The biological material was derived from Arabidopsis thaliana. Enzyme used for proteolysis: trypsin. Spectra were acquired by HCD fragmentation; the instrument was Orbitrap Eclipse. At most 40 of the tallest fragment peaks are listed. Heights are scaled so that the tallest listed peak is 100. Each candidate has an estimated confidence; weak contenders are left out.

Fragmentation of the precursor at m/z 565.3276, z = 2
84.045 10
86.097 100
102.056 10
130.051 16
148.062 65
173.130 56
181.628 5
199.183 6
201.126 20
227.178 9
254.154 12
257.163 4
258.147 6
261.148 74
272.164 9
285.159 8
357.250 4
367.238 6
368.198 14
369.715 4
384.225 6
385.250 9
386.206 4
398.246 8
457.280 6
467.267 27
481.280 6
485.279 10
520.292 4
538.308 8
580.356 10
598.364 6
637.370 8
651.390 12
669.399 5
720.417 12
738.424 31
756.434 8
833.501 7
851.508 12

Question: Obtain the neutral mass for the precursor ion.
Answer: Computed: 1128.641 Da. Method: (m/z − 1.00728) × 2.

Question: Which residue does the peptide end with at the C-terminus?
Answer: Glutamate [E].

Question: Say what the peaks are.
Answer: 148.062 (y1+ +E), 261.148 (y2+ +L), 201.126 (b2+ +TV), 258.147 (b3+ +G), 386.206 (b5+ +AG), 485.279 (b6+ +V), 598.364 (b7+ +I), 756.434 (b9+ +GT), 130.051 (y1-H2O+), 368.198 (b5-H2O+), 467.267 (b6-H2O+), 580.356 (b7-H2O+), 637.370 (b8-H2O+), 738.424 (b9-H2O+), 851.508 (b10-H2O+), 173.130 (a2+), 457.280 (a6+), 199.183 (IL-CO internal), 227.178 (IL internal), 254.154 (IGT-H2O internal), 272.164 (IGT internal), 285.159 (VGAG internal), 385.250 (IGTI internal), 84.045 (imm E-H2O), 86.097 (imm L/I), 102.056 (imm E)

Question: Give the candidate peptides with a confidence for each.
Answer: TVGAGVIGTILE, 99%

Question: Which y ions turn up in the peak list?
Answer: y1 and y2.